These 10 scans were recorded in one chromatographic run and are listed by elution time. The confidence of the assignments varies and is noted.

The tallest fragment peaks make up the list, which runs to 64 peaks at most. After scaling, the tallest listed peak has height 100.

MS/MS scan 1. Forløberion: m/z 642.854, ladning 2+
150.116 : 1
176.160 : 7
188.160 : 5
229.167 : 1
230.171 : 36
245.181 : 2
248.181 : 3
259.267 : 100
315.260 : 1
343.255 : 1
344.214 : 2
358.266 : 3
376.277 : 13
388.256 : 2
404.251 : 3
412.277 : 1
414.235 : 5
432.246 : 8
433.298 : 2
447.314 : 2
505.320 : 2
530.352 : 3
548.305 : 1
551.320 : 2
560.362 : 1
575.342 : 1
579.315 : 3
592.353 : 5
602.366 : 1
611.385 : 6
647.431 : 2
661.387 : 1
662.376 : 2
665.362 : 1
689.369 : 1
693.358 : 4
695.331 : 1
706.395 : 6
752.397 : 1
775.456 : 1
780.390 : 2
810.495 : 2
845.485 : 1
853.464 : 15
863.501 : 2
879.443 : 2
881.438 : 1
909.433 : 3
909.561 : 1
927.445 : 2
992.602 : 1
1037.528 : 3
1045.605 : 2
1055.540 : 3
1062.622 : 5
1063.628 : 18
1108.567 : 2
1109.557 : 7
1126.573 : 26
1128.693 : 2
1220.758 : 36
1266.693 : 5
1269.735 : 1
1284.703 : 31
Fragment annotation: no ion series assigned
Top candidate: no confident match

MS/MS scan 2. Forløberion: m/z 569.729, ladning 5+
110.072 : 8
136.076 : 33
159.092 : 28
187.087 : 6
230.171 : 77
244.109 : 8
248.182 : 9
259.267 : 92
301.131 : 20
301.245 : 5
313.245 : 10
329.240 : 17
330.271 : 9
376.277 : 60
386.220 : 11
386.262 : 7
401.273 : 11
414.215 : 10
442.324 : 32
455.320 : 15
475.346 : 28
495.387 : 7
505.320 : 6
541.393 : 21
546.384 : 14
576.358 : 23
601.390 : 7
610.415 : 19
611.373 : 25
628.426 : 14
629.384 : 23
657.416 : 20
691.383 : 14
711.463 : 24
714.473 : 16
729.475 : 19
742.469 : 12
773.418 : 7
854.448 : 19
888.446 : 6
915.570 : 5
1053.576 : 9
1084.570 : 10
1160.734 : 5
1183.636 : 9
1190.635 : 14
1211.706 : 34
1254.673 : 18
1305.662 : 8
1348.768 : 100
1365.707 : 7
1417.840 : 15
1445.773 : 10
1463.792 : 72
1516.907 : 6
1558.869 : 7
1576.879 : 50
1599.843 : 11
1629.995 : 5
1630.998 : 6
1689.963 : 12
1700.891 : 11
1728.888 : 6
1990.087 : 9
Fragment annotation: no ion series assigned
Top candidate: no reliable match

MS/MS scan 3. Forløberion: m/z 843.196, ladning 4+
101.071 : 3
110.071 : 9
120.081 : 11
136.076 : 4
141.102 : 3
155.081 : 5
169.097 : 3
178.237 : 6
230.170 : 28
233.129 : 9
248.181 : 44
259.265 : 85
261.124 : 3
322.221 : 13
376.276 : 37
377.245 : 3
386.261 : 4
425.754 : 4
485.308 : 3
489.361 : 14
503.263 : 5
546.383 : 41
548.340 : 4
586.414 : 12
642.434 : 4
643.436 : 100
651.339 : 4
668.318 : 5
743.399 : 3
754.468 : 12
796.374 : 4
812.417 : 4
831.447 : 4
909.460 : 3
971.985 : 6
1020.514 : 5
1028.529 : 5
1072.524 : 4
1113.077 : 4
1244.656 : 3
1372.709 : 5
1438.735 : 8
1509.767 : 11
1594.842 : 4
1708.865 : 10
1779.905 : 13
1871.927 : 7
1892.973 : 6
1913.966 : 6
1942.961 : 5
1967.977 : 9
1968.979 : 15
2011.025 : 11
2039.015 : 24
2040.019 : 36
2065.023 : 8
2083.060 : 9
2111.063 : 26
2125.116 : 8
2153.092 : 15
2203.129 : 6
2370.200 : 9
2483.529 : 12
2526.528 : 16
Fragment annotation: no ion series assigned
Top candidate: unidentified

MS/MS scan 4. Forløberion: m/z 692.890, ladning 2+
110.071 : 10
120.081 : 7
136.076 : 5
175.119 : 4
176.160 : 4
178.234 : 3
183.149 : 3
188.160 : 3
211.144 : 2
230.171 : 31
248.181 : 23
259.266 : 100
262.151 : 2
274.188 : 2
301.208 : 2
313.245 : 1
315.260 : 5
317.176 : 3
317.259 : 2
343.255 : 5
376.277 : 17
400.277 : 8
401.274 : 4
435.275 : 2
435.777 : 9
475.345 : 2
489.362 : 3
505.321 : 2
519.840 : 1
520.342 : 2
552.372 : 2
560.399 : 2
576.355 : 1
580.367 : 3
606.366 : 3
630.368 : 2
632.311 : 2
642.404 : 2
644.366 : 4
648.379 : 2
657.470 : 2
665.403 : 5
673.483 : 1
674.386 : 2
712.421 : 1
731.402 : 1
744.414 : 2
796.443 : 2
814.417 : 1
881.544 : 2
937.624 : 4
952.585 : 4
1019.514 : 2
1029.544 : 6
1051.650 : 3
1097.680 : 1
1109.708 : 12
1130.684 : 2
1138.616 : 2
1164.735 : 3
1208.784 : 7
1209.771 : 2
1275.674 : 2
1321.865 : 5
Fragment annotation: no ion series assigned
Top candidate: none found

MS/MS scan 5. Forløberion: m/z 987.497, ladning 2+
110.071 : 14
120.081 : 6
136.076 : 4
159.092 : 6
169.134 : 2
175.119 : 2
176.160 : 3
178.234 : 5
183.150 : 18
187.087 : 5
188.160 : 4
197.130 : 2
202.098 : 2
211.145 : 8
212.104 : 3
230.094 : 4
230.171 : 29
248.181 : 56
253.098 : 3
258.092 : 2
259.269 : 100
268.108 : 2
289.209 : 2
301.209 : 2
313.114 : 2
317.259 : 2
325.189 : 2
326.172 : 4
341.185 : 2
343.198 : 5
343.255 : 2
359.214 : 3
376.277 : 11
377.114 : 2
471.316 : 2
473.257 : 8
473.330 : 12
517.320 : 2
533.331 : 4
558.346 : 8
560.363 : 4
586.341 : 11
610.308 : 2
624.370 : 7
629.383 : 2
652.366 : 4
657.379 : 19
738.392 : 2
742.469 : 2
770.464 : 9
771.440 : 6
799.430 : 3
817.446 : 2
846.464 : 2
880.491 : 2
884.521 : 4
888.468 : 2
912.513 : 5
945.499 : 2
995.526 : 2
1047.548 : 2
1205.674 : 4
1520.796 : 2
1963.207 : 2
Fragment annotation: no ion series assigned
Top candidate: unknown
Seems to contain ions of: (tmt)-ENIALPNLSSFSPK(tmt)/2 at m/z 988.07, with 376.277 is y1+, 473.257 is b2+, 473.330 is y2+, 560.363 is y3+, 586.341 is b3+, 657.379 is b4+, 770.464 is b5+, 1205.674 is y9+

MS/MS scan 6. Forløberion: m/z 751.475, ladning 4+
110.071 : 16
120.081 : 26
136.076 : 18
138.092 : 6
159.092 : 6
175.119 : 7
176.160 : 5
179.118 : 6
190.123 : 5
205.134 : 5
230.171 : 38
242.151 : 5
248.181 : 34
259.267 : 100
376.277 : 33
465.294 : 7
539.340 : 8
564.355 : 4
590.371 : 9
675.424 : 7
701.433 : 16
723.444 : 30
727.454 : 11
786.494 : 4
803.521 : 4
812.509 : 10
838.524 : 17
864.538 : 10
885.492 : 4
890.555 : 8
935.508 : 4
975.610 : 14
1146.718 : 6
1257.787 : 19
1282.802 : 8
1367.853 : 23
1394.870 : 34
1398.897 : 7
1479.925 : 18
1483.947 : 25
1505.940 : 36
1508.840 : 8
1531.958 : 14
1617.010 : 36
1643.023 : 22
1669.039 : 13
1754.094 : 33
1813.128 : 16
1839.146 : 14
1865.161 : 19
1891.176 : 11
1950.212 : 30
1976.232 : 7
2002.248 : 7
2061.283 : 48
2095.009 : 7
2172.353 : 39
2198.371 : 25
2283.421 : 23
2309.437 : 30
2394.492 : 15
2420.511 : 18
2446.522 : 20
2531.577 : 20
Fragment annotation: no ion series assigned
Top candidate: not identified

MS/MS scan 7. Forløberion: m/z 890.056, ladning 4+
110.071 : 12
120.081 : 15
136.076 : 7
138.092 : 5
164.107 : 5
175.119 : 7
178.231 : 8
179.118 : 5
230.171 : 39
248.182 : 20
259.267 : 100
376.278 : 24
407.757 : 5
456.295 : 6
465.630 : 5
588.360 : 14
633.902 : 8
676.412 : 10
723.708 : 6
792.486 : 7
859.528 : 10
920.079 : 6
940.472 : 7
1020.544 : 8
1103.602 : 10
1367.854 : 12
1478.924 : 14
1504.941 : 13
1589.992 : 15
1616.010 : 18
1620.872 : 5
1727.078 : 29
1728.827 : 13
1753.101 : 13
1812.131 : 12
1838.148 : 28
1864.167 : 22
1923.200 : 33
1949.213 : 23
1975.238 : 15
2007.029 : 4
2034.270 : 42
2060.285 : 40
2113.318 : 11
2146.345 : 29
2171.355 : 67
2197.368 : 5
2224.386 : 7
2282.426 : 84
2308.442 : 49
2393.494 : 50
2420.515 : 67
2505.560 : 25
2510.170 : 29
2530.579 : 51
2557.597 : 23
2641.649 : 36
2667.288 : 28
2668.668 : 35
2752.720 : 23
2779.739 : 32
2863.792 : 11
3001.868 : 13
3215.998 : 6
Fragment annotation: no ion series assigned
Top candidate: none found

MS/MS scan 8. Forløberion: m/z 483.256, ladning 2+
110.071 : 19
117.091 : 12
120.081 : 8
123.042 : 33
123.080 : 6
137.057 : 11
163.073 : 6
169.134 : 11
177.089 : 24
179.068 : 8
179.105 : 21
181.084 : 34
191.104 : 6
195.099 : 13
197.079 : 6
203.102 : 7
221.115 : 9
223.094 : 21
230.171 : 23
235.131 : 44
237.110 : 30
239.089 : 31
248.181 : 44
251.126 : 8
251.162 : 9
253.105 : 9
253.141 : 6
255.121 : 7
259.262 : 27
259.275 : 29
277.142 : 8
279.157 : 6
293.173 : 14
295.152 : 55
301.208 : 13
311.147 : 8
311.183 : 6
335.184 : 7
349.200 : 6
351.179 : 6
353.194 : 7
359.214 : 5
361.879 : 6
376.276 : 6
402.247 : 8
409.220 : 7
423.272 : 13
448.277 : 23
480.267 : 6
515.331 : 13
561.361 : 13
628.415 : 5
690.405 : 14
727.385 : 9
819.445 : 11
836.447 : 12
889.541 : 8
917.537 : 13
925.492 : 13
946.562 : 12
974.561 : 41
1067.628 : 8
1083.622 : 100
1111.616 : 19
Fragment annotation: no ion series assigned
Top candidate: none found

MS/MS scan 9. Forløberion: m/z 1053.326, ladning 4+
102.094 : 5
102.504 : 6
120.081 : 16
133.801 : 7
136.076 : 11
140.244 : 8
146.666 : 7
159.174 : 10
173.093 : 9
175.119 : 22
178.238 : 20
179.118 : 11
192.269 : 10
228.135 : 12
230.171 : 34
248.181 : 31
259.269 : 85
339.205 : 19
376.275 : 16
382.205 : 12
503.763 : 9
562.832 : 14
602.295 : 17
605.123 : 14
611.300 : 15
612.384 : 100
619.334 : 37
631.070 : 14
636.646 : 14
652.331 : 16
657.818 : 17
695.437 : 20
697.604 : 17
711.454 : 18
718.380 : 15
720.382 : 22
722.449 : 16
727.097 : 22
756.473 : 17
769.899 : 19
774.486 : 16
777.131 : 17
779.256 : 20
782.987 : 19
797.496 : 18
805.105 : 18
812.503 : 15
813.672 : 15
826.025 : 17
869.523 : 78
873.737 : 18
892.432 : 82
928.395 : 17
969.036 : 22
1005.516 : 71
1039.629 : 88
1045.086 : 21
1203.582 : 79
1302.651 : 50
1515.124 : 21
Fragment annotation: no ion series assigned
Top candidate: no peptide assigned

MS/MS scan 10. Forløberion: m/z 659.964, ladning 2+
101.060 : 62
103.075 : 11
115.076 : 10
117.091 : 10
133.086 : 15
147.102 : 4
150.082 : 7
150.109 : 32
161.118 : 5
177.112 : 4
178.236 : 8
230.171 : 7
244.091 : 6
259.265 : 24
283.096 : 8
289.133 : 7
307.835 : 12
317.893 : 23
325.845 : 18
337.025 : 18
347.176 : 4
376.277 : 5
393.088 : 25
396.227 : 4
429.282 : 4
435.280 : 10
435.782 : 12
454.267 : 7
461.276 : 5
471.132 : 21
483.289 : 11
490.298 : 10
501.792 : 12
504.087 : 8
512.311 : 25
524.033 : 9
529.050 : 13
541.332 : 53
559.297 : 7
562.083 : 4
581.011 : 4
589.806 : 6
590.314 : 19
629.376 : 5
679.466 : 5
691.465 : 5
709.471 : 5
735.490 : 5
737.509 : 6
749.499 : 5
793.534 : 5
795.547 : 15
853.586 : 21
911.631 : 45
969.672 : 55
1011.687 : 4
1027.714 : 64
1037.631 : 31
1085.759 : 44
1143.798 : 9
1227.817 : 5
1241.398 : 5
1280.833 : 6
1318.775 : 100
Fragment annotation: no ion series assigned
Top candidate: no reliable match

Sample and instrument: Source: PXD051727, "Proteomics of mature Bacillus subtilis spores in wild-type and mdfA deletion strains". Organism of origin: Bacillus subtilis PY79. Sample conditions: strain: PY79; material: mature spores; extract: high pH reversed-phase peptide fraction; fraction: 6. Digested with trypsin. Measurements were performed with Orbitrap Fusion as the instrument.